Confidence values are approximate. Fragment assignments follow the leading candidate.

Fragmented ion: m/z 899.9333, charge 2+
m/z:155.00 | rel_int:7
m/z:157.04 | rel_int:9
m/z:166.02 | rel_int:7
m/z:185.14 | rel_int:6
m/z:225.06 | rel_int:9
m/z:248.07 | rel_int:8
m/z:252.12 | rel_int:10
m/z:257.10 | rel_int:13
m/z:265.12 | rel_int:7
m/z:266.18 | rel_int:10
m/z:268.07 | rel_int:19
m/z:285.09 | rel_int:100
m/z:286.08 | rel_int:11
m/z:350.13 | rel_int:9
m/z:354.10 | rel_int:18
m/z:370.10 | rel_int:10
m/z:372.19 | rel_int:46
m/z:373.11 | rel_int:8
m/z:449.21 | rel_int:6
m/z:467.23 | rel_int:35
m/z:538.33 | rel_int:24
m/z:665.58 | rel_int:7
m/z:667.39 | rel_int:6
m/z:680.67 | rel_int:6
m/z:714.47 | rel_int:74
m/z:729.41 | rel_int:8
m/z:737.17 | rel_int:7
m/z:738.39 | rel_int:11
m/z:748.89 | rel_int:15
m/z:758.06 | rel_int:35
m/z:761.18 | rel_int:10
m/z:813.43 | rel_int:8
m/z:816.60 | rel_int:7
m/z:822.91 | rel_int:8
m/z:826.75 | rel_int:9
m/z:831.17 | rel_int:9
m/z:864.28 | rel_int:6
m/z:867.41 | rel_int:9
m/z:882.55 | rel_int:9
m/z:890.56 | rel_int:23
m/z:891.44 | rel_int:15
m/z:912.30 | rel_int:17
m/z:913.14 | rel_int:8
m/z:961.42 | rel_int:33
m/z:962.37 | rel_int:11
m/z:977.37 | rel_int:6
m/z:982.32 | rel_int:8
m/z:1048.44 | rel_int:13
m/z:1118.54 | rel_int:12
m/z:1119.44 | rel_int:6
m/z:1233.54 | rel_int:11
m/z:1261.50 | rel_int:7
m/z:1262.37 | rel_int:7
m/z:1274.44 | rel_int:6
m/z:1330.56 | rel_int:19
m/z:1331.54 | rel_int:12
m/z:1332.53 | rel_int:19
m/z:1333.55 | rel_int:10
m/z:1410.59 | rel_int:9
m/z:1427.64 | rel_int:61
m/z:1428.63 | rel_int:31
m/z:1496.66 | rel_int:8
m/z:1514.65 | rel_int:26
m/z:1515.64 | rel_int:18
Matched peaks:
  155.00 y1 +K[+8.0142]
  370.10 y3 +SQ
  467.23 y4 +P
  538.33 y5 +A
  667.39 y6 +E
  738.39 y7 +A
  867.41 y8 +E
  982.32 y9 +D
  1118.54 y10 +K[+8.0142]
  1233.54 y11 +D
  1330.56 y12 +P
  1427.64 y13 +P
  714.47 y13²⁺
  1514.65 y14 +S
  758.06 y14²⁺
  285.09 b2 +FH
  372.19 b3 +S
  1261.50 b11
  1332.53 b12 +A
  822.91 b15²⁺ +PSQ
  265.12 y2-H2O
  266.18 y2-NH3
  449.21 y4-H2O
  1410.59 y13-NH3
  1496.66 y14-H2O
  748.89 y14-H2O²⁺
  268.07 b2-NH3
  354.10 b3-H2O
  257.10 a2
  373.11 b3 13C
  1119.44 y10 13C
  1262.37 b11 13C
  1331.54 y12 13C
  1333.55 b12 13C
  1428.63 y13 13C
  1515.64 y14 13C
Plausible peptides:
- FHSPPDK[+8.0142]DEAEAPSQK[+8.0142] (almost certain)
Modifications: a heavy SILAC label on K7 and a heavy SILAC label on K16 | Chemical formula: C65[13C]12H115N17[15N]4O28 | Theoretical neutral mass: 1797.8504 Da | Cleavages seen: 13 of 15 | Protein's organism: Homo sapiens | Precursor neutral mass: 1797.852 Da | Stretches of unproven order: F1-H2, S14-Q15

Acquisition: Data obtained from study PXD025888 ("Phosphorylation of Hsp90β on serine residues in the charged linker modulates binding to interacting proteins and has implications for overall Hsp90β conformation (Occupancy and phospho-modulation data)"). The sample derives from Homo sapiens. Source instrument: Orbitrap Fusion. Fragment m/z values are accurate only to about 0.5.